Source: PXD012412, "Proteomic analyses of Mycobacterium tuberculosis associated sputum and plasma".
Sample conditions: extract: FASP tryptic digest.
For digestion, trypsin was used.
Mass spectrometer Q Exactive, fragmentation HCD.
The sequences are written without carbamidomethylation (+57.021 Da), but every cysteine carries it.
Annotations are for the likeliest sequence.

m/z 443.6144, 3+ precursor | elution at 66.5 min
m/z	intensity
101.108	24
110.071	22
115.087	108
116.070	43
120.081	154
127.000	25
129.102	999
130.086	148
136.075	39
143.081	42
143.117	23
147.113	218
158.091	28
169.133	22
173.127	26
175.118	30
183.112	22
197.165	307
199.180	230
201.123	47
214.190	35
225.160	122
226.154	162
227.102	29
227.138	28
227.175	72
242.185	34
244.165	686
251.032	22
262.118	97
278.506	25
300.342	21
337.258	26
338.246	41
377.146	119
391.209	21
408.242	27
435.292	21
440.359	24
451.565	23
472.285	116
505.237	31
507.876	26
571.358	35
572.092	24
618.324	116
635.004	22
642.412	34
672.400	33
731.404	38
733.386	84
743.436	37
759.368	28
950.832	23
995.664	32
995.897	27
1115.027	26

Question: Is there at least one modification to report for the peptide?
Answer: Negative.

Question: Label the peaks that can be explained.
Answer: 101.108 a(1); 120.081 imm(F); 129.102 y(1)-H2O; 130.086 y(1)-NH3; 147.113 y(1); 169.133 b(3)-H2O++; 214.190 a(2); 225.160 b(2)-NH3; 226.154 y(2)-H2O; 227.138 y(2)-NH3; 242.185 b(2); 244.165 y(2); 337.258 b(3)-H2O; 338.246 b(3)-NH3; 377.146 internal-NFD; 505.237 internal-KNFD; 733.386 y(6)

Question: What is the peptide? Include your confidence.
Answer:
1. KIIIKNFDIPK (confidence 99%)

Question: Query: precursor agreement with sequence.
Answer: Error -1.0 ppm vs. calculated m/z 443.6149.

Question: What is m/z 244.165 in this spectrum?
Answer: The annotation at m/z 244.165 is y(2), which stands for the last 2 residues (PK), charge 1+.

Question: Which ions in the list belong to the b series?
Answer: b2.